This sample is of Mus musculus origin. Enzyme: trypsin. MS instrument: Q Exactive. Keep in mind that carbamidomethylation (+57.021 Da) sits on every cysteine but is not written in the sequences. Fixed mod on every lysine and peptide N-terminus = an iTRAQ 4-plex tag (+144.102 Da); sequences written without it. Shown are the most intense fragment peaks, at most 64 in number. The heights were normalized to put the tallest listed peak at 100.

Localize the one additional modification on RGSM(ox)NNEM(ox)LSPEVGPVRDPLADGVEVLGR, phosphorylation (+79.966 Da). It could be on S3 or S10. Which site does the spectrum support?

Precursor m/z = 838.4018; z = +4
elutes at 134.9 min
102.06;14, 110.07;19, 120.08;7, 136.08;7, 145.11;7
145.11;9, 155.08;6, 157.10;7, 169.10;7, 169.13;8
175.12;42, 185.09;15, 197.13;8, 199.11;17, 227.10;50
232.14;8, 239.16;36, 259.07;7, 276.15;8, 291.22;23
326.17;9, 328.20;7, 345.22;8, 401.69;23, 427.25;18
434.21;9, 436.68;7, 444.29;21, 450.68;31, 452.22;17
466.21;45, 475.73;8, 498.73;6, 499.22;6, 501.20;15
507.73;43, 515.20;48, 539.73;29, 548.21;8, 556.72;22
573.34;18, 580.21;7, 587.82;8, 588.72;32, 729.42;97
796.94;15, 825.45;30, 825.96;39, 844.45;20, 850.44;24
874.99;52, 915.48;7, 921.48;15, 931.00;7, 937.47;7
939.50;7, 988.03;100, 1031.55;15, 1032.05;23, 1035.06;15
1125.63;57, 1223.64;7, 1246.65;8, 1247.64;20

With the modification on S3 there is a fit to b6++ at 450.68, b7++ at 515.20 and b8++ at 588.72; with it on S10 there is not. The modified residue is S3: RGS(ph)M(ox)NNEM(ox)LSPEVGPVRDPLADGVEVLGR.

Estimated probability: 99%
Peak annotations: 102.06 = imm. E, 145.11 = cleaved tag, 155.08 = int. GP, 157.10 = int. VG, 169.13 = int. PV-CO, 175.12 = y1, 185.09 = int. SP, 197.13 = int. PV, 199.11 = int. PE-CO, 227.10 = int. PE, 232.14 = y2, 326.17 = int. PEV, 328.20 = y3-NH3, 345.22 = y3, 401.69 = b6-H3PO4++, 427.25 = b3-H3PO4, 444.29 = y4, 450.68 = b6++, 466.21 = b7-H3PO4++, 515.20 = b7++, 539.73 = b8-H3PO4++, 573.34 = y5, 580.21 = b8-NH3++, 588.72 = b8++, 729.42 = y7, 796.94 = y15++, 825.45 = y16++, 825.96 = y16++ isotope, 844.45 = y8, 874.99 = y17++, 915.48 = y9, 939.50 = y18++, 988.03 = y19++, 1031.55 = y20++, 1032.05 = y20++ isotope, 1125.63 = y11, 1223.64 = y12-NH3